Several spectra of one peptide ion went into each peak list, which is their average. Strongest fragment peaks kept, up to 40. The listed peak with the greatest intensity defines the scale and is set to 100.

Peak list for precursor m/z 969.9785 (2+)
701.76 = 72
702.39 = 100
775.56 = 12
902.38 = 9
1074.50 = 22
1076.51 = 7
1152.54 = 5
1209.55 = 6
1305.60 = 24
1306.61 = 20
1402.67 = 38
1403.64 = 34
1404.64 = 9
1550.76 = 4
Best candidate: FEIFPPGHLYSSAGGGFR
Certainty: weak, 60%
Peak assignments:
701.76 = 72 = y14++
702.39 = 100 = unassigned
775.56 = 12 = y15++
902.38 = 9 = unassigned
1074.50 = 22 = unassigned
1076.51 = 7 = unassigned
1152.54 = 5 = unassigned
1209.55 = 6 = unassigned
1305.60 = 24 = y13
1306.61 = 20 = y13 13C
1402.67 = 38 = y14
1403.64 = 34 = y14 13C
1404.64 = 9 = unassigned
1550.76 = 4 = unassigned

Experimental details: Species of origin: Zea mays. Fragmented using HCD. Fragment m/z values are accurate only to about 0.5.